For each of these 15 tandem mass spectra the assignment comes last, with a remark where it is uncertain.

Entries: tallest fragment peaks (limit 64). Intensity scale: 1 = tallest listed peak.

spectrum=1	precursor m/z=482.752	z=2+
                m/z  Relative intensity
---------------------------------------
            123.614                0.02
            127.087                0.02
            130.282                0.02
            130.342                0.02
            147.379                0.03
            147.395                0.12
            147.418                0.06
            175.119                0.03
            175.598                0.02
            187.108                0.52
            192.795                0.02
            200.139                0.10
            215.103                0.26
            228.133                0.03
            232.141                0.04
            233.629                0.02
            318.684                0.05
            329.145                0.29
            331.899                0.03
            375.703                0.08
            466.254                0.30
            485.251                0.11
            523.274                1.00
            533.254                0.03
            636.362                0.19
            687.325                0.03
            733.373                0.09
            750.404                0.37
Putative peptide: DVNIGPHGR (confidence 99%)
PTMs: none
Chemical formula: C40H65N15O13
Calculated monoisotopic mass: 963.4886 Da
Assigned peaks: 175.119 = y1, 187.108 = a2, 200.139 = internal NI-CO, 215.103 = b2, 228.133 = internal NI, 232.141 = y2, 233.629 = y4^2, 318.684 = y6^2, 329.145 = b3, 375.703 = y7^2, 466.254 = y4, 523.274 = y5, 636.362 = y6, 733.373 = b7, 750.404 = y7

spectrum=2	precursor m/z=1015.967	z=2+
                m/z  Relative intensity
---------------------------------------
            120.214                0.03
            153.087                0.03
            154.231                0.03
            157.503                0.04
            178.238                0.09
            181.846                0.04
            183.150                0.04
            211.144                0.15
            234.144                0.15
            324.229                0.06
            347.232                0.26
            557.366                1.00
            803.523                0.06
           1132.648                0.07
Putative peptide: DGMDDDSYESIFVPIISK (confidence 60%)
Assigned peaks: 183.150 = internal PI-CO, 211.144 = internal PI, 234.144 = y2, 324.229 = internal PII, 347.232 = y3, 557.366 = y5, 1132.648 = y10

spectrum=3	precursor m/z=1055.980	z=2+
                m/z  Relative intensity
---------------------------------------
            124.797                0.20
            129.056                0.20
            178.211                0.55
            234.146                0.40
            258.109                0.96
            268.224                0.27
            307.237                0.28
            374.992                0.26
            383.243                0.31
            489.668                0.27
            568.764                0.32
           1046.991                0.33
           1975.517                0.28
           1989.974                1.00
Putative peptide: AADVSSTESSQHQGSEYISK (confidence 60%)
Assigned peaks: 234.146 = y2, 258.109 = b3, 1046.991 = prec-H2O^2

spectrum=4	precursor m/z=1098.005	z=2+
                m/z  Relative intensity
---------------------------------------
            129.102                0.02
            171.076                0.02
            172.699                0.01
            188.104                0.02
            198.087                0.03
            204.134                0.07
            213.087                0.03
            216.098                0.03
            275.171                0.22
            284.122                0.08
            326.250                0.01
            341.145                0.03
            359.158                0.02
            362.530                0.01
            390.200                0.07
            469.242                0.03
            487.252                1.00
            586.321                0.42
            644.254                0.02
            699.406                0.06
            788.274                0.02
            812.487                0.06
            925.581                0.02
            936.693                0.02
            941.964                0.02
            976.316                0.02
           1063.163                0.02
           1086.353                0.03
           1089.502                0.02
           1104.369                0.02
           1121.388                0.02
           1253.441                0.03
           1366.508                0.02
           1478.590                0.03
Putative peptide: QSSSSTTDDDDMLLIVPDAGK (confidence 90%)
PTMs: none
Chemical formula: C89H147N23O39S
Calculated monoisotopic mass: 2193.9947 Da
Species: Trichoplusia ni
Assigned peaks: 129.102 = y1-H2O, 188.104 = a2, 198.087 = b2-H2O, 204.134 = y2, 213.087 = internal PD, 216.098 = b2, 275.171 = y3, 284.122 = internal PDA, 341.145 = internal PDAG, 390.200 = y4, 469.242 = y5-H2O, 487.252 = y5, 586.321 = y6, 699.406 = y7, 812.487 = y8, 925.581 = y9, 1089.502 = prec-NH3^2, 1121.388 = b11-H2O, 1366.508 = b13-NH3, 1478.590 = b14-H2O

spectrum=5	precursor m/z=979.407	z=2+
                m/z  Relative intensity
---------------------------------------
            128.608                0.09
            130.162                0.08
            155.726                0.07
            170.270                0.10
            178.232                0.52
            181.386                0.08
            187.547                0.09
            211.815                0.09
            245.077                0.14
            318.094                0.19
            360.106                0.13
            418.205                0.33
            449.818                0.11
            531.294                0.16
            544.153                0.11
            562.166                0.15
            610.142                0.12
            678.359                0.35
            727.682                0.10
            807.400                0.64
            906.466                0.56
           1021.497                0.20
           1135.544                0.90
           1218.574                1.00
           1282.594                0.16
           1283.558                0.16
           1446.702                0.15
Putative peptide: SDDEDIM(ox)NDVEFLNER with an M+1 precursor (confidence 90%)
PTMs: oxidation on M7
Chemical formula: C79H121N21O35S
Calculated monoisotopic mass: 1955.8055 Da
Assigned peaks: 245.077 = internal DE, 318.094 = b3, 360.106 = internal DDE, 418.205 = y3, 531.294 = y4, 544.153 = b5-H2O, 562.166 = b5, 678.359 = y5, 807.400 = y6, 906.466 = y7, 1021.497 = y8, 1135.544 = y9, 1218.574 = y10-CH4SO, 1282.594 = y10

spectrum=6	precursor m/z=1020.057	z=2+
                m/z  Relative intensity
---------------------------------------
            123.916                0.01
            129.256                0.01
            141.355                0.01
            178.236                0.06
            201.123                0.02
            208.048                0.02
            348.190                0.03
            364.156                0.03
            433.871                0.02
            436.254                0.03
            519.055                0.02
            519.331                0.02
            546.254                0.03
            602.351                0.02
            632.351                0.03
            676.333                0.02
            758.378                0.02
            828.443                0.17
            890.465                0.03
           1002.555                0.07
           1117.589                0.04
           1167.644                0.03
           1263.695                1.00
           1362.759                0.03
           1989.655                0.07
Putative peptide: LSLDTFVPPQLPEQVIDK (confidence 90%)
PTMs: none
Chemical formula: C94H151N21O29
Calculated monoisotopic mass: 2038.0987 Da
Species: Trichoplusia ni
Assigned peaks: 201.123 = b2, 348.190 = internal TFV, 436.254 = internal PPQL, 602.351 = y5, 632.351 = y11^2, 828.443 = y7, 1263.695 = y11, 1362.759 = y12

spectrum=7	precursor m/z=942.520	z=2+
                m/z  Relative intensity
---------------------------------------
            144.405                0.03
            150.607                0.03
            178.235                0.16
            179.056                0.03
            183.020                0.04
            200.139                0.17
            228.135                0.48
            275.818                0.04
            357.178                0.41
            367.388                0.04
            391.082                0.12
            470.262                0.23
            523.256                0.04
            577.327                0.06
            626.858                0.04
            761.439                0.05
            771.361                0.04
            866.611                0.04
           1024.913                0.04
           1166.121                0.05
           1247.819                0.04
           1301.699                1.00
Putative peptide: NLELLPNTLDALETSIK (confidence 90%)
PTMs: none
Chemical formula: C83H142N20O29
Calculated monoisotopic mass: 1883.0252 Da
Species: Trichoplusia ni
Assigned peaks: 200.139 = a2, 228.135 = b2, 357.178 = b3, 470.262 = b4, 761.439 = y7, 1301.699 = y12

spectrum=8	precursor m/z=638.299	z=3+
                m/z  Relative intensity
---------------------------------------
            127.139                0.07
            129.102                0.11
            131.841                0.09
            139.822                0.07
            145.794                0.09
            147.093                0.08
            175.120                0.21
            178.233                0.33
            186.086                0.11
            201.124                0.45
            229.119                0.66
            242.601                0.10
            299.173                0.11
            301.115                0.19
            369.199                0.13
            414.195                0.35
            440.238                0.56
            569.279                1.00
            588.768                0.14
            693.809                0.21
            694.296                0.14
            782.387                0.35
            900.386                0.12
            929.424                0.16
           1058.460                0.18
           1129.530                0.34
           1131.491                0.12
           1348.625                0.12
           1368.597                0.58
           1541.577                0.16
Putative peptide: IDANIQEAEM(ox)NVEAGHR (confidence 99%)
PTMs: oxidation on M10
Chemical formula: C77H125N25O30S
Calculated monoisotopic mass: 1911.8745 Da
Assigned peaks: 175.120 = y1, 186.086 = internal AN, 201.124 = a2, 229.119 = b2, 299.173 = internal ANI, 301.115 = internal DAN, 369.199 = y3, 414.195 = b4, 440.238 = y4, 569.279 = y5, 693.809 = y12^2, 782.387 = y7, 900.386 = y16^2, 929.424 = y8, 1058.460 = y9, 1131.491 = b10, 1368.597 = y12-H2O

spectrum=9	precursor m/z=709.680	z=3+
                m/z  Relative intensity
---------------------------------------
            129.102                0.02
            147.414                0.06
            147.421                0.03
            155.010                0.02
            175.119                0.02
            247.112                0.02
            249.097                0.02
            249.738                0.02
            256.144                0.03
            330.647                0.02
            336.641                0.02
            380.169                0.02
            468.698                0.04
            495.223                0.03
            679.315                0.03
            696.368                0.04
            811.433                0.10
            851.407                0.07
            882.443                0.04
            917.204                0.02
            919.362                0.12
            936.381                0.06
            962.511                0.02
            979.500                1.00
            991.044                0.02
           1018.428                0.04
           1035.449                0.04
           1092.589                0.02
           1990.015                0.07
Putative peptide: QHNPSNEEVIPWETYRK (confidence 90%)
PTMs: none
Chemical formula: C94H139N27O30
Calculated monoisotopic mass: 2126.0181 Da
Species: Trichoplusia ni
Assigned peaks: 129.102 = y1-H2O, 249.097 = b2-NH3, 330.647 = b6-H2O^2, 380.169 = b3, 468.698 = b8^2, 696.368 = y5, 882.443 = y6, 919.362 = b8-NH3, 936.381 = b8, 979.500 = y7, 1018.428 = b9-NH3, 1035.449 = b9, 1092.589 = y8

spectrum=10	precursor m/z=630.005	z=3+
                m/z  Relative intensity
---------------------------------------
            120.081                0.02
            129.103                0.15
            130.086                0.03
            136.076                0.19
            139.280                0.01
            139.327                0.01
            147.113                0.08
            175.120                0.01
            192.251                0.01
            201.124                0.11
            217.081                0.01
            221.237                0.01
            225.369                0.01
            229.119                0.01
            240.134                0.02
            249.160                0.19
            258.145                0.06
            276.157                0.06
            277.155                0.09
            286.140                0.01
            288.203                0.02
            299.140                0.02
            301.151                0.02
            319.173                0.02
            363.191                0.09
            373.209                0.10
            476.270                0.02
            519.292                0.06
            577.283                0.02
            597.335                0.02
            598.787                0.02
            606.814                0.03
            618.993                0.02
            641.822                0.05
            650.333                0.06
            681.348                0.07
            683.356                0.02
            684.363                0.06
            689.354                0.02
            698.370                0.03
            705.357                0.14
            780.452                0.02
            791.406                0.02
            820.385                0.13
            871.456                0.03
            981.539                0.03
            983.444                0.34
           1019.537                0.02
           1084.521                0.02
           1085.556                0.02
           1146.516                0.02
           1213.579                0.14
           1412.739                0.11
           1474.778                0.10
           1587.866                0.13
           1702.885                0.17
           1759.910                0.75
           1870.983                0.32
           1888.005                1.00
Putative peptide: KGDIIARDEVDSLLSEK (confidence 99%)
PTMs: none
Chemical formula: C80H138N22O30
Calculated monoisotopic mass: 1886.9949 Da
Assigned peaks: 129.103 = y1-H2O, 130.086 = y1-NH3, 147.113 = y1, 258.145 = y2-H2O, 276.157 = y2, 286.140 = internal GDI, 301.151 = b3, 363.191 = y3, 476.270 = y4, 606.814 = b11^2, 641.822 = b12-NH3^2, 650.333 = b12^2, 681.348 = y12^2, 698.370 = b13-NH3^2, 791.406 = y7, 871.456 = b16^2, 1019.537 = y9, 1412.739 = b13, 1474.778 = y13, 1587.866 = y14, 1702.885 = y15, 1759.910 = y16, 1888.005 = prec

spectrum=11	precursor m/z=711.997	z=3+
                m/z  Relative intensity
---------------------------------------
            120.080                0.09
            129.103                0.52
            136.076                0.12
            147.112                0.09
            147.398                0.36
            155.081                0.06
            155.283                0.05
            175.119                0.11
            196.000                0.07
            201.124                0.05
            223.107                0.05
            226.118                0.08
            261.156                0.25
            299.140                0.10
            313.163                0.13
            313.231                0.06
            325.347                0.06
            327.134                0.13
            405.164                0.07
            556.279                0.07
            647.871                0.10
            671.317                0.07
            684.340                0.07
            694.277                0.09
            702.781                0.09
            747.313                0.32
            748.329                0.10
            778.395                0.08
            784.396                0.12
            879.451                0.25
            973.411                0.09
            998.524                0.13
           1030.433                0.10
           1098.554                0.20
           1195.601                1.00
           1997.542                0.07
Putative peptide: LSMDHYPEGPQTC(cam)LMINK (confidence 90%)
PTMs: carbamidomethylation on C13
Chemical formula: C91H144N24O29S3
Calculated monoisotopic mass: 2132.9693 Da
Assigned peaks: 129.103 = y1-H2O, 136.076 = immonium Y, 147.112 = y1, 201.124 = b2, 261.156 = y2, 405.164 = internal C(cam)LM, 747.313 = b6, 778.395 = y6, 879.451 = y7, 973.411 = b8, 1030.433 = b9

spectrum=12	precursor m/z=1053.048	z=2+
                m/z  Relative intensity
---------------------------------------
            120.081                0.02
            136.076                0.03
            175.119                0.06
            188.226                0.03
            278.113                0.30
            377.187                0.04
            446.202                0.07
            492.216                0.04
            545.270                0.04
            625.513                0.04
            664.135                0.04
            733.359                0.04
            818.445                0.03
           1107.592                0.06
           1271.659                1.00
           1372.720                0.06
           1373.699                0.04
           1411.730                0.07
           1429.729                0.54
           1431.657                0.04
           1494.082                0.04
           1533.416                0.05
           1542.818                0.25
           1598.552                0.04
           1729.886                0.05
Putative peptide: YNVSVLGTPIQSIVNTEDR (confidence 90%)
PTMs: none
Chemical formula: C91H149N25O32
Calculated monoisotopic mass: 2104.0800 Da
Assigned peaks: 136.076 = immonium Y, 175.119 = y1, 278.113 = b2, 377.187 = b3, 446.202 = b4-H2O, 545.270 = b5-H2O, 733.359 = y6, 1271.659 = y11, 1372.720 = b13, 1411.730 = y13-H2O, 1429.729 = y13, 1542.818 = y14

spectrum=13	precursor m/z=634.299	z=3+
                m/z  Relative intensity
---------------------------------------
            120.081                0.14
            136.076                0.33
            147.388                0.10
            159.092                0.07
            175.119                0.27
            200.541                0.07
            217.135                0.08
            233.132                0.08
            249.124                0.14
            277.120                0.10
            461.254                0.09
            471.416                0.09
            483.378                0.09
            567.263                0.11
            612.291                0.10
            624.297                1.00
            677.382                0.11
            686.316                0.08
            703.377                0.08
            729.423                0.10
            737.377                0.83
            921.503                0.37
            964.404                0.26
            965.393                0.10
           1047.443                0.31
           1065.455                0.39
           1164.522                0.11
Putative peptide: REPSESYDTVLGFNMR (confidence 90%)
PTMs: none
Chemical formula: C81H125N23O28S
Calculated monoisotopic mass: 1899.8785 Da
Assigned peaks: 120.081 = immonium F, 136.076 = immonium Y, 175.119 = y1, 567.263 = y4, 624.297 = y5, 686.316 = b6, 737.377 = y6, 964.404 = b8, 1047.443 = b9-H2O, 1065.455 = b9, 1164.522 = b10

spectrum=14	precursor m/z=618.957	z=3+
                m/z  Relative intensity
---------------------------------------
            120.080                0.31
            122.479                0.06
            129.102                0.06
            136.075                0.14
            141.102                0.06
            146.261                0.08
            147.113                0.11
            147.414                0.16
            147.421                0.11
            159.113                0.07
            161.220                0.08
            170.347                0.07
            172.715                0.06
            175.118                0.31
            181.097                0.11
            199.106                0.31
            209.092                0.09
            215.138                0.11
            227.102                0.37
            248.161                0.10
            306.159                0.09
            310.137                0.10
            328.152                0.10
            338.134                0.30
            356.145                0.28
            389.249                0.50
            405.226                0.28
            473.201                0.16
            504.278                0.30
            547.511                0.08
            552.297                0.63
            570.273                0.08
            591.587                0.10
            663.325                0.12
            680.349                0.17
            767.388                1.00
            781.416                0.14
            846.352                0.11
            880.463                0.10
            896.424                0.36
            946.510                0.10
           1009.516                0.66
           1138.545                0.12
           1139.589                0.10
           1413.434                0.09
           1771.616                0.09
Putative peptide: EPEYPTELESQFVMR (confidence 99%)
PTMs: none
Chemical formula: C82H123N19O28S
Calculated monoisotopic mass: 1853.8506 Da
Assigned peaks: 120.080 = immonium F, 136.075 = immonium Y, 175.118 = y1, 199.106 = a2, 209.092 = b2-H2O, 227.102 = b2, 306.159 = y2, 328.152 = a3, 338.134 = b3-H2O, 356.145 = b3, 405.226 = y3, 552.297 = y4, 570.273 = internal PTELE, 663.325 = y5-NH3, 680.349 = y5, 767.388 = y6, 846.352 = b7, 896.424 = y7, 1009.516 = y8, 1138.545 = y9

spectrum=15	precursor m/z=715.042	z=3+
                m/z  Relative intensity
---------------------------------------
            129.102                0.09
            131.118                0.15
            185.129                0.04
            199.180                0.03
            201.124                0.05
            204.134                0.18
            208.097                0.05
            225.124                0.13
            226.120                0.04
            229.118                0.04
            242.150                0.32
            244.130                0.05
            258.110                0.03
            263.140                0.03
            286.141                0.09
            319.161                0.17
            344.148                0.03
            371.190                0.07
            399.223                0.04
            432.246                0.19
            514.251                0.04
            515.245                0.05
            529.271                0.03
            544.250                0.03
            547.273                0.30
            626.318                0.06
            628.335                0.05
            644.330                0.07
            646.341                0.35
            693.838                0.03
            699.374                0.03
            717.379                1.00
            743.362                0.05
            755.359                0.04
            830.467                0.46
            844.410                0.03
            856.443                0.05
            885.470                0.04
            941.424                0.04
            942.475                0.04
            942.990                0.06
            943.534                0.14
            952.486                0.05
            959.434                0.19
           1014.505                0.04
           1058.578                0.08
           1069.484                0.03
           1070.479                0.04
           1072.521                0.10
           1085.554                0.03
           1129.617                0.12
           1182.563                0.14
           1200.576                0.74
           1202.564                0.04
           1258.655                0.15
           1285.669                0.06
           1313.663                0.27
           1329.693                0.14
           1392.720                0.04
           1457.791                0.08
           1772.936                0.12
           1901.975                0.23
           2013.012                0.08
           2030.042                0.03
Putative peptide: LQESLDKAEADLIAVDLDGK (confidence 99%)
PTMs: none
Chemical formula: C92H155N23O35
Calculated monoisotopic mass: 2142.1056 Da
Species: Trichoplusia ni
Assigned peaks: 129.102 = y1-H2O, 185.129 = internal IA, 201.124 = internal SL, 204.134 = y2, 225.124 = b2-NH3, 229.118 = internal LD, 242.150 = b2, 244.130 = internal DK, 258.110 = internal QE, 286.141 = internal AVD, 319.161 = y3, 344.148 = internal DLD, 371.190 = b3, 399.223 = internal IAVD, 432.246 = y4, 547.273 = y5, 628.335 = y6-H2O, 646.341 = y6, 699.374 = y7-H2O, 717.379 = y7, 830.467 = y8, 856.443 = b16^2, 885.470 = b8, 942.475 = y18-H2O^2, 1014.505 = b9, 1058.578 = y10, 1085.554 = b10, 1129.617 = y11, 1182.563 = b11-H2O, 1200.576 = b11, 1258.655 = y12, 1285.669 = a12, 1313.663 = b12, 1329.693 = y13, 1457.791 = y14, 1772.936 = y17, 1901.975 = y18, 2013.012 = y19-NH3, 2030.042 = y19

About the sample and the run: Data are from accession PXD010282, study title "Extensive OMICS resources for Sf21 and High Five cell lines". Species listed for the study: Spodoptera frugiperda and Trichoplusia ni. The protease here was trypsin. The peak lists were processed by MaxQuant, which moves fragments of known charge to their 1+ m/z.